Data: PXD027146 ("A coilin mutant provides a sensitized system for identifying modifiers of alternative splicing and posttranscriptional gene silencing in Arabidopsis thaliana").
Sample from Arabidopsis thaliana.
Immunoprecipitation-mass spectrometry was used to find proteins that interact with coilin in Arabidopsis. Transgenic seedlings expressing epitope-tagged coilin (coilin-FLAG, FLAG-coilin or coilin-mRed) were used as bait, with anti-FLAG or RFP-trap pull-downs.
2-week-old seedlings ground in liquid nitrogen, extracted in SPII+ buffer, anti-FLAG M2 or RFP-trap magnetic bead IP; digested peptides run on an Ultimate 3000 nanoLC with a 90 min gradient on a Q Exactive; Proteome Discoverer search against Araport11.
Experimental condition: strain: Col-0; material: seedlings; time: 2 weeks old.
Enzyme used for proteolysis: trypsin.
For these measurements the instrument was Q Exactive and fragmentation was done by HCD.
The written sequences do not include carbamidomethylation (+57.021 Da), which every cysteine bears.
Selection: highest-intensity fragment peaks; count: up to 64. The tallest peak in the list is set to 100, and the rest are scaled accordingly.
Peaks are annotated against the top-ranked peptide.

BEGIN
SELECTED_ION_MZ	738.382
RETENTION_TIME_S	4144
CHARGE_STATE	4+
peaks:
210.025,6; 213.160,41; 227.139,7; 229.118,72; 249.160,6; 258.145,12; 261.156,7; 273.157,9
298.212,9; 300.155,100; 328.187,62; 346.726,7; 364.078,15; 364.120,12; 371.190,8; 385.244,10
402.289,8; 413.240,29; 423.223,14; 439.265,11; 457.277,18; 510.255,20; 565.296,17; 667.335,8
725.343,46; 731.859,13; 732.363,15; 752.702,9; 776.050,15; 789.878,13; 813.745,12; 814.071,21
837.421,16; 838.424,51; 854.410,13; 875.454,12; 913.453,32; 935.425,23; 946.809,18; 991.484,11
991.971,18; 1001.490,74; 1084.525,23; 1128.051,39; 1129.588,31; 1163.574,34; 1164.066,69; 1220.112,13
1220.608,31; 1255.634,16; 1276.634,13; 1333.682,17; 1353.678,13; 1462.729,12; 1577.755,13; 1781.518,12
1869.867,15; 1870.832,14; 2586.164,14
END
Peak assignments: 423.223 (y3 +FEK) | 510.255 (y4 +S) | 725.343 (y6 +SQ) | 838.424 (y7 +I) | 1001.490 (y8 +Y) | 1129.588 (y9 +K) | 565.296 (y9(2+)) | 1276.634 (y10 +F) | 1333.682 (y11 +G) | 667.335 (y11(2+)) | 1462.729 (y12 +E) | 731.859 (y12(2+)) | 1577.755 (y13 +D) | 1869.867 (y15 +YE) | 935.425 (y15(2+)) | 991.971 (y16(2+) +I) | 1084.525 (y18(2+) +GK) | 1128.051 (y19(2+) +S) | 1163.574 (y20(2+) +A) | 776.050 (y20(3+)) | 1220.112 (y21(2+) +L) | 813.745 (y21(3+)) | 1255.634 (y22(2+) +A) | 837.421 (y22(3+)) | 913.453 (y24(3+) +DL) | 213.160 (b2 +LV) | 328.187 (b3 +D) | 258.145 (y2-H2O) | 229.118 (int DL) | 273.157 (int SGK) | 298.212 (int LAL) | 300.155 (int DLA) | 413.240 (int DLAL) | 732.363 (y12(2+) iso1) | 1164.066 (y20(2+) iso1) | 1220.608 (y21(2+) iso1)
Leading candidate: LVDLALASGKIYEDEGFKYISQSFEK (near certain, 99%)
Matched intensity: 80%; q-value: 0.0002; Precursor neutral mass: 2949.499 Da; Order not fixed by the main ion series: L1-V2, G9-K10, Y12-E13, S21-Q22, F24-K26